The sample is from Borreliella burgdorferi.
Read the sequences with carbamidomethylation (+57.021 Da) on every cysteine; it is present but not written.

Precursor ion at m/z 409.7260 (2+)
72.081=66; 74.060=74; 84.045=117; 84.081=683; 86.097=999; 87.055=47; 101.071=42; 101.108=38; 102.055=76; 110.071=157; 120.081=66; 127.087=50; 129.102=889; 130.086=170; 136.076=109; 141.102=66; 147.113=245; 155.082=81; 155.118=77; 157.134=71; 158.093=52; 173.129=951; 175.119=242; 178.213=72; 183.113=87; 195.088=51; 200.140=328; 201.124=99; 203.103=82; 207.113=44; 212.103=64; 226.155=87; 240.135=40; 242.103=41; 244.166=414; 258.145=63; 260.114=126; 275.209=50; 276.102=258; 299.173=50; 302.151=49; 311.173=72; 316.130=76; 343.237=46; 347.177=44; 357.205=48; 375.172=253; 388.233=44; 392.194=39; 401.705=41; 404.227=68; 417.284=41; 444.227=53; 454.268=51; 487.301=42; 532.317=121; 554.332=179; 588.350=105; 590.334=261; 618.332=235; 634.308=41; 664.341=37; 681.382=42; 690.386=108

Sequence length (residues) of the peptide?
Residues: 7.

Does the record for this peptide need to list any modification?
Yes. Reportable: oxidation on M3.

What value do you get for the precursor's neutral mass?
817.437 Da, found by subtracting 1.00728 from the m/z and multiplying the difference by 2.

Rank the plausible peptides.
SIM(ox)QVPK
Assignment confidence: high

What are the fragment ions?
imm(L/I) (86.097); a2 (173.129); y1-H2O (129.102); imm(K-NH3) (84.081); y2 (244.166); internal M(ox)QV (375.172); y1 (147.113); y5 (618.332); y5-CH4SO (554.332); y1-NH3 (130.086); imm(Q-NH3) (84.045); b2 (201.124); b2-H2O (183.113); y2-H2O (226.155); imm(V) (72.081); y4-NH3 (454.268); y3 (343.237); imm(Q) (101.071); imm(K) (101.108)